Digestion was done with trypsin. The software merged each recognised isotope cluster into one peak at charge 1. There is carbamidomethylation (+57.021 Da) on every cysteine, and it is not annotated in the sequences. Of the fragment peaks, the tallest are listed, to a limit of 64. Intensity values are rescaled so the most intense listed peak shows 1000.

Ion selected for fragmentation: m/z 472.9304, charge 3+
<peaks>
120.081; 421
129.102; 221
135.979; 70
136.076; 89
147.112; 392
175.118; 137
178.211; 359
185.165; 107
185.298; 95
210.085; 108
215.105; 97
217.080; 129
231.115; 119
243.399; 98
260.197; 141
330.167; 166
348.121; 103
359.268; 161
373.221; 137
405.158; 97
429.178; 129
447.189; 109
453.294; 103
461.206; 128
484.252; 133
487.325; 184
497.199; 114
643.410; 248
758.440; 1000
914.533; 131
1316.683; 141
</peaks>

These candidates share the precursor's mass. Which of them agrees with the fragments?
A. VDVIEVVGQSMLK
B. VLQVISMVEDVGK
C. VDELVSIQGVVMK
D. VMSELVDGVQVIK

Pick D, VMSELVDGVQVIK. Ion types: b and y; matched: 3 for A, 1 for B, 2 for C and 8 for D.

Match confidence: 0.99
Interpreted peaks:
m/z 147.112: y1+
m/z 260.197: y2+
m/z 359.268: y3+
m/z 487.325: y4+
m/z 643.410: y6+
m/z 758.440: y7+
m/z 231.115: b2+
m/z 447.189: b4+
m/z 129.102: y1-H2O+
m/z 429.178: b4-H2O+
m/z 217.080: int(SE)
m/z 330.167: int(SEL)
m/z 348.121: int(MSE)
m/z 461.206: int(MSEL)